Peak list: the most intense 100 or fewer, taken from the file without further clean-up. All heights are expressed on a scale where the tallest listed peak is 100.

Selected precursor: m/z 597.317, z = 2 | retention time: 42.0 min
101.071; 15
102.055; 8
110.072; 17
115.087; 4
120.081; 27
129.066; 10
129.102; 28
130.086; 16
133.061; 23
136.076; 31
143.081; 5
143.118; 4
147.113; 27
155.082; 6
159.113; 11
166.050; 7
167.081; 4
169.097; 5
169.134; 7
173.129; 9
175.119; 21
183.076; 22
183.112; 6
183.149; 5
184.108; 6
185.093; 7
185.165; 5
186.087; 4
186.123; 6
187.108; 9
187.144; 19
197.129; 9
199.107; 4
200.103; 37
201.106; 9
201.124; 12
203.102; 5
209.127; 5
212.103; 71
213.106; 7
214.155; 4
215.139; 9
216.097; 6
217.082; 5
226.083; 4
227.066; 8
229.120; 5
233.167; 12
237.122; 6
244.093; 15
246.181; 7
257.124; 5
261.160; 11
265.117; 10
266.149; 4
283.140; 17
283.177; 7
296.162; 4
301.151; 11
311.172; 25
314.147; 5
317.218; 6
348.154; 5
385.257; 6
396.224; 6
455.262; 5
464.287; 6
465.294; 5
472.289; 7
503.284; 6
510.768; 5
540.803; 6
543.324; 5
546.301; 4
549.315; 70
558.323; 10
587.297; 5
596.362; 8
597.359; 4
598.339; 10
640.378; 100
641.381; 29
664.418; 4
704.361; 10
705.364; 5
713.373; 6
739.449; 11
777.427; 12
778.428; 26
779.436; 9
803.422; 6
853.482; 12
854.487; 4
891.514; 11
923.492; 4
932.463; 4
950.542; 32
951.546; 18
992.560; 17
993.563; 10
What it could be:
1) DQPNVPAPLSR [almost certain, 99%]
PTMs: none; Elemental formula: C51H84N16O17; Calculated monoisotopic mass: 1192.6200 Da; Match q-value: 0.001; From protein: RH42690p (Dmel\CG3198, Q9W3X8); Position in protein: 115-125
What each peak is: 175.119 is y1, 472.289 is y4, 543.324 is y5, 640.378 is y6, 739.449 is y7, 853.482 is y8, 950.542 is y9, 244.093 is b2, 455.262 is y4-NH3, 226.083 is b2-H2O, 227.066 is b2-NH3, 216.097 is a2, 101.071 is imm(Q), 641.381 is y6 iso1, 854.487 is y8 iso1, 951.546 is y9 iso1

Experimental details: Sampled organism(s): Drosophila melanogaster. The protease used was trypsin. Acquisition: HCD on Q Exactive.